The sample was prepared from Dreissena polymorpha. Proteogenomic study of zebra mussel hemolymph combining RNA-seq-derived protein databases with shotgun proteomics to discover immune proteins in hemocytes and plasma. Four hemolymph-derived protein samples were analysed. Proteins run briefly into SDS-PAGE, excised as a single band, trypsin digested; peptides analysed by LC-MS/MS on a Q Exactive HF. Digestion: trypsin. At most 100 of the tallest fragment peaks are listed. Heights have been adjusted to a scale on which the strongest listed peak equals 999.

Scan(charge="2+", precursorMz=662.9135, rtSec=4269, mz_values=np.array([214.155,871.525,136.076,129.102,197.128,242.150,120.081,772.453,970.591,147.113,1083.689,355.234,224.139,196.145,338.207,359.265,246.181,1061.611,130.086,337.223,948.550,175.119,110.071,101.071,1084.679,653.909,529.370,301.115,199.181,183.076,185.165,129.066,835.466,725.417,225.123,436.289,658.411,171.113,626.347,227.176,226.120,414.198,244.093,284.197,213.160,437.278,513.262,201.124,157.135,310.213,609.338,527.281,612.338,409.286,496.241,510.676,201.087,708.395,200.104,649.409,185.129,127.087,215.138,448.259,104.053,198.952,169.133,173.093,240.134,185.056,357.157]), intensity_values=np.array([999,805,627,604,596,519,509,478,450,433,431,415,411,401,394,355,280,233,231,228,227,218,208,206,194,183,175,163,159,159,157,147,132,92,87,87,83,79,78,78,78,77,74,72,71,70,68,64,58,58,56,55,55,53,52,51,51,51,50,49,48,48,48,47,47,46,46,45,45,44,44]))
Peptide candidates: {"QLLVVNEGILVK": "99%"}
PTMs: none
Error: -0.1 ppm
Bonds covered: 9 of 11
Precursor neutral mass: 1323.812 Da
Residues the ladder does not order: Q1-L2, G8-I9
Peak labels:
y1 147.113
y2 246.181
y3 359.265
y5 529.370
y6 658.411
y7 772.453
y8 871.525
y9 970.591
b2 242.150
b3 355.234
y1-H2O 129.102
y1-NH3 130.086
b2-H2O 224.139
b2-NH3 225.123
b3-H2O 337.223
b3-NH3 338.207
b4-H2O 436.289
b4-NH3 437.278
b6-H2O 649.409
b8-H2O 835.466
b9-H2O 948.550
a1 101.071
a2 214.155
precursor-H2O(2+) 653.909
GI internal 171.113
LV-CO internal 185.165
LL-CO internal 199.181
LV internal 213.160
LL internal 227.176
NE internal 244.093
GIL internal 284.197
NEG internal 301.115
NEGI internal 414.198